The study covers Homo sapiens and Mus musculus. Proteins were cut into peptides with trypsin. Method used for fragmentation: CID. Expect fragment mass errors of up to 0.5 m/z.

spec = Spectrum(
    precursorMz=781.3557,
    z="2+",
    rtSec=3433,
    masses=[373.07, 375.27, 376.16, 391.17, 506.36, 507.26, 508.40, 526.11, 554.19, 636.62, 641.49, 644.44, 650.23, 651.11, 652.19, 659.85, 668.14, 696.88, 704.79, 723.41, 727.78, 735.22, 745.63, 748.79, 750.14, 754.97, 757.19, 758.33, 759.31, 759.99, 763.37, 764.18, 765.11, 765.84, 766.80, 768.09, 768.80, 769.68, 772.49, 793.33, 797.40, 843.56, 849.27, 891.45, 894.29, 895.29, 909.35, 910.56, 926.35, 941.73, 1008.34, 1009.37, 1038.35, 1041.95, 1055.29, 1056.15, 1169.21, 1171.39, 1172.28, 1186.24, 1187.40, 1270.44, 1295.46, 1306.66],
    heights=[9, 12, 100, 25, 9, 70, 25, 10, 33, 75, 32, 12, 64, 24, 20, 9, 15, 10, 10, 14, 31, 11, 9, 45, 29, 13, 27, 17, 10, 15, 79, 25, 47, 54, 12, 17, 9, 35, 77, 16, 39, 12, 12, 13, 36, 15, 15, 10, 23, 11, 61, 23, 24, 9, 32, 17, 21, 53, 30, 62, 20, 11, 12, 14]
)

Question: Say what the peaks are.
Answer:
373.07,b3-H2O
376.16,y1
391.17,b3
507.26,y2
508.40,y2 isotope
526.11,a4
554.19,b4
650.23,y8++ or b5-H2O
668.14,b5
765.11,y4
772.49,precursor-H2O++
797.40,b6
894.29,y5
895.29,y5 isotope
926.35,b7
1008.34,y6
1009.37,y6 isotope
1038.35,b8-NH3
1055.29,b8
1056.15,b8 isotope
1171.39,y7
1172.28,y7 isotope
1186.24,b9
1187.40,b9 isotope

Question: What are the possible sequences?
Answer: DFQYNEEEMK[TMT6plex], 99%

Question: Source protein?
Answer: V-type proton ATPase subunit C 1 (ATP6V1C1, P21283, Homo sapiens), residues 250 to 259; the same sequence is also encoded elsewhere (other genes: 1).

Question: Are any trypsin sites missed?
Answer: None were missed.

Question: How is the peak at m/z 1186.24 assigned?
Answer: Ion b9 is the peak at m/z 1186.24: the first 9 residues (DFQYNEEEM), charge 1+.

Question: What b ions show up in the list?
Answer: b3, b4, b5, b6, b7, b8 and b9.